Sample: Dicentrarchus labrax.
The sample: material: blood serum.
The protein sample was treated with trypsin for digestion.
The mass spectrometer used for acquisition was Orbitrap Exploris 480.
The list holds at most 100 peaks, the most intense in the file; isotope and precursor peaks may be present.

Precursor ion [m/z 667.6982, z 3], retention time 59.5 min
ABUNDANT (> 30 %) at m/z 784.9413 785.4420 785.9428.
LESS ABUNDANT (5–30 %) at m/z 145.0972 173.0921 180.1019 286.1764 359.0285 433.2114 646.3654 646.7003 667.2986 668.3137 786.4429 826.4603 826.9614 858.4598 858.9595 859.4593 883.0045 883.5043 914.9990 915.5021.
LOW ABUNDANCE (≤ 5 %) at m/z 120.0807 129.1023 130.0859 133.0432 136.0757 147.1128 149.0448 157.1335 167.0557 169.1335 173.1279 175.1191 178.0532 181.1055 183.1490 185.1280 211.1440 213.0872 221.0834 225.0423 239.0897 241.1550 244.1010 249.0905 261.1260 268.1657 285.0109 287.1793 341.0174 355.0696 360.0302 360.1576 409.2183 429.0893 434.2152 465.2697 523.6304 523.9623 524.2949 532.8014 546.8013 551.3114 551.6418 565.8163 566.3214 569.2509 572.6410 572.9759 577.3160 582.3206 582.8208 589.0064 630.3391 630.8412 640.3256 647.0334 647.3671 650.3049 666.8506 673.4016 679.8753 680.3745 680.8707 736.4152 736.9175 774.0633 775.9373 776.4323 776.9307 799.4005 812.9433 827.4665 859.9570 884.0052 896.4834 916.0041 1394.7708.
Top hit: TALM(+15.99)PIVESVRDKLQER
Assignment confidence: confident, 99%
Calculated monoisotopic mass: 2000.0725 Da
Precursor mass error: +0.2 ppm
Protein match: Apolipoprotein A-I (LOC127362115, A0A8P4GDQ8)
Residues: 181-197
Taxon: Dicentrarchus labrax
Neutral mass: 2000.073 Da
Order taken from the database: T1-A2, S9-D12, K13-E16
Peak annotations: 145.10 a2; 157.13 internal AL-28; 173.09 b2; 175.12 y1; 183.15 internal PI-28; 185.13 internal AL; 211.14 internal PI; 261.13 internal LM(+15.99); 268.17 b3-18; 286.18 b3; 287.18 b3 13C; 433.21 b4; 434.22 b4 13C; 565.82 y9^2; 566.32 y9^2 13C; 572.64 y14^3; 572.98 y14^3 13C; 630.34 y10^2; 630.84 y10^2 13C; 646.37 prec-64^3; 646.70 prec-64^3 13C; 647.03 prec-64^3 13C2; 647.37 prec-64^3 13C3; 673.40 y5; 679.88 y11^2; 680.37 y11^2 13C; 680.87 y11^2 13C2; 736.42 y12^2; 736.92 y12^2 13C; 775.94 y13-18^2; 776.43 b14-18^2; 776.93 b14-18^2 13C; 784.94 y13^2; 785.44 y13^2 13C; 785.94 y13^2 13C2; 786.44 y13^2 13C3; 826.46 y14-64^2; 826.96 y14-64^2 13C; 827.47 y14-64^2 13C2; 858.46 y14^2; 858.96 y14^2 13C; 859.46 y14^2 13C2; 859.96 y14^2 13C3; 883.00 y15-64^2; 883.50 y15-64^2 13C; 884.01 y15-64^2 13C2; 915.00 y15^2; 915.50 y15^2 13C; 916.00 y15^2 13C2